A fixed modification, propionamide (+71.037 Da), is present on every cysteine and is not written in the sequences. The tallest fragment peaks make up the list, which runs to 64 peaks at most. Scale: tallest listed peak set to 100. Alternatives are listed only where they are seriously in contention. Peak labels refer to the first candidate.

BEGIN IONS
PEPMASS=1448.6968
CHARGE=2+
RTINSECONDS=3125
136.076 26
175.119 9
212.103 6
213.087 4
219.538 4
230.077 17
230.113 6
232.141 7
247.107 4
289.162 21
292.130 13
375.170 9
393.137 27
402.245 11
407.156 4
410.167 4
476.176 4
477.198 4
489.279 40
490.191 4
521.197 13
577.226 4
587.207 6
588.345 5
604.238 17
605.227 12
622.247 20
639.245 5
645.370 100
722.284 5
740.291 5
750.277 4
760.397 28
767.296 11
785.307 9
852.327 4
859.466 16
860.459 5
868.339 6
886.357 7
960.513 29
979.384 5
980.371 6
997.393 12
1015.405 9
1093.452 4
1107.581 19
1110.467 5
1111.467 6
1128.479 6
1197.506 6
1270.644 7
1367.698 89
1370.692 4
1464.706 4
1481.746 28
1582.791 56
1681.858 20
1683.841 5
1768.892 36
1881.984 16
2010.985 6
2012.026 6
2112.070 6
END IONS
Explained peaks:
175.119 → y1 +R
232.141 → y2 +G
289.162 → y3 +G
402.245 → y4 +L
489.279 → y5 +S
588.345 → y6 +V
645.370 → y7 +G
760.397 → y8 +D
859.466 → y9 +V
960.513 → y10 +T
1107.581 → y11 +F
1270.644 → y12 +Y
1367.698 → y13 +P
1481.746 → y14 +N
1582.791 → y15 +T
1681.858 → y16 +V
1768.892 → y17 +S
1881.984 → y18 +L
2112.070 → y20 +TE
230.077 → b2 +ND
393.137 → b3 +Y
521.197 → b4 +Q
622.247 → b5 +T
785.307 → b6 +Y
886.357 → b7 +T
1015.405 → b8 +E
1128.479 → b9 +L
1464.706 → y14-NH3
604.238 → b5-H2O
605.227 → b5-NH3
767.296 → b6-H2O
868.339 → b7-H2O
997.393 → b8-H2O
1110.467 → b9-H2O
1111.467 → b9-NH3
1197.506 → b10-H2O
212.103 → NP internal
230.113 → QT internal
292.130 → YQ internal
375.170 → NPY internal
407.156 → DYQ internal
136.076 → Y immonium
Sequence: NDYQTYTELSVTNPYFTVDGVSLGGR
Reliability: 0.90
Calculated mass: 2895.3563 Da; Mass error: +7.9 ppm; Share of listed intensity explained: 89%; Cleavages seen: 24 of 25; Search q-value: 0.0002; Order taken from the database: N1-D2

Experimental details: Proteolytic enzyme: trypsin. Spectra were acquired on Q Exactive.